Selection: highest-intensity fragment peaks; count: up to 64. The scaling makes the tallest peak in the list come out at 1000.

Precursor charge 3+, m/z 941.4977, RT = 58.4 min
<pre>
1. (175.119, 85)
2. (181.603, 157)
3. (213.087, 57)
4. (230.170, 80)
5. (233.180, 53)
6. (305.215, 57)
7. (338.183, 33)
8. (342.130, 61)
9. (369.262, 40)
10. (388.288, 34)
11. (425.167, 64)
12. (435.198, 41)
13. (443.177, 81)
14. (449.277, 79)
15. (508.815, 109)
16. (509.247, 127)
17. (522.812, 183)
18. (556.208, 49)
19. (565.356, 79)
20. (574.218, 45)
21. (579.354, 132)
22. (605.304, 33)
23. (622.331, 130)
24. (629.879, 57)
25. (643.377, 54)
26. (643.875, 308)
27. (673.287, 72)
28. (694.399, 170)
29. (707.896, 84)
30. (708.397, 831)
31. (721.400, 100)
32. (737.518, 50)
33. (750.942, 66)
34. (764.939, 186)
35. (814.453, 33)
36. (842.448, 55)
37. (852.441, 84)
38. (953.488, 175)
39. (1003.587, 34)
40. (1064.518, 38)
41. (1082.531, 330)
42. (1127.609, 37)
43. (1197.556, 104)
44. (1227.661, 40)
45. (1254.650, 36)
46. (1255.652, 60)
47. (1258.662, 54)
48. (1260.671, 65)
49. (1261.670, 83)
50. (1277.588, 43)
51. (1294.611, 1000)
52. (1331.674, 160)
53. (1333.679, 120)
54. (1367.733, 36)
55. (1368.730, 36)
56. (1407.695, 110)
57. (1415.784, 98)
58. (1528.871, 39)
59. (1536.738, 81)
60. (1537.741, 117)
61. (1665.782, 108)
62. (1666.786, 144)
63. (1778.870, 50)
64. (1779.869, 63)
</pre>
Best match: [TMTpro]-K[TMTpro]C[Carbamidomethyl]FIEEIPDETMVIGNYR
Estimated confidence: 99%
Formula: C113[13C]14H202N26[15N]4O37S2
Theoretical neutral mass: 2821.4640 Da
Share of listed intensity explained: 74%
Bond coverage: 16 of 17
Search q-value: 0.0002
Species: Mus musculus
Neutral mass: 2821.471 Da
Order not shown by the fragments: G15-N16
Peak identities: 175.119 = y(1) | 338.183 = y(2) | 509.247 = y(4) | 622.331 = y(5) | 721.400 = y(6) | 852.441 = y(7) | 953.488 = y(8) | 1082.531 = y(9) | 1197.556 = y(10) | 1294.611 = y(11) | 1407.695 = y(12) | 1536.738 = y(13) | 1665.782 = y(14) | 1778.870 = y(15) | 737.518 = b(1) | 369.262 = b(1)²⁺ | 449.277 = b(2)²⁺ | 522.812 = b(3)²⁺ | 579.354 = b(4)²⁺ | 643.875 = b(5)²⁺ | 1415.784 = b(6) | 708.397 = b(6)²⁺ | 1528.871 = b(7) | 764.939 = b(7)²⁺ | 435.198 = y(3)-NH3 | 605.304 = y(5)-NH3 | 1064.518 = y(9)-H2O | 1277.588 = y(11)-NH3 | 213.087 = internal PD | 342.130 = internal PDE | 443.177 = internal PDET | 574.218 = internal PDETM | 673.287 = internal PDETMV | 305.215 = cleaved tag | 1537.741 = y(13) isotope | 1666.786 = y(14) isotope | 1779.869 = y(15) isotope

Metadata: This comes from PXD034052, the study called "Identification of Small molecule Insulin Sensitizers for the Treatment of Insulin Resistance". organism=Mus musculus. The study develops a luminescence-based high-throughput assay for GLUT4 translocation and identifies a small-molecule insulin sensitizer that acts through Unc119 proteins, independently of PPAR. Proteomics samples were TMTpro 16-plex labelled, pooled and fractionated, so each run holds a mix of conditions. Sample details: multiplex: pooled TMTpro-16plex channels of mixed experimental conditions. The proteins had been digested by trypsin. The instrument was Orbitrap Eclipse, and the fragmentation method was HCD.